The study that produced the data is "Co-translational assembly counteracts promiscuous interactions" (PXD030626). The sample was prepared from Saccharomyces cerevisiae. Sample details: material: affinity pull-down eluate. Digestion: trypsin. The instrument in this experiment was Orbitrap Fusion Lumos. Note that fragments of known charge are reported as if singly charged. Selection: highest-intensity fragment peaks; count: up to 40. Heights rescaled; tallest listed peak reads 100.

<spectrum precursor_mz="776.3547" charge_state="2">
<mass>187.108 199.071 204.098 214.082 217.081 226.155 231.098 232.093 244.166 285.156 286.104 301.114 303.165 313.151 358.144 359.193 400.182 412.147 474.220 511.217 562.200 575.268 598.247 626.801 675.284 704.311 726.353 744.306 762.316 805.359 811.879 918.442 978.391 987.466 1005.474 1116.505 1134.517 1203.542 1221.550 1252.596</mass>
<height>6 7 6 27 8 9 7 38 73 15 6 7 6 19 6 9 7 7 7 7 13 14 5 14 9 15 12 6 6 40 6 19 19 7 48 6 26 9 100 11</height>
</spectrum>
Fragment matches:
1221.550 → y11
244.166 → y2
1005.474 → y9
805.359 → y7
232.093 → b3
214.082 → b3-H2O
1134.517 → y10
313.151 → b4-H2O
918.442 → y8
704.311 → y6
575.268 → y5
1203.542 → y11-H2O
226.155 → y2-H2O
359.193 → y3
217.081 → SE internal
474.220 → y4
199.071 → SE-H2O internal
231.098 → TE internal
400.182 → b5-H2O
987.466 → y9-H2O
1116.505 → y10-H2O
204.098 → a3
187.108 → SV internal
Candidates:
* SGSVSESITETDDPK [99%]
Modifications: none
Elemental formula: C62H102N16O30
Error: +0.0 ppm
Intensity explained: 77%
Protein: Ribosome biogenesis ATPase RIX7 (RIX7, Q07844)
Location: 156-170
Neutral mass: 1550.695 Da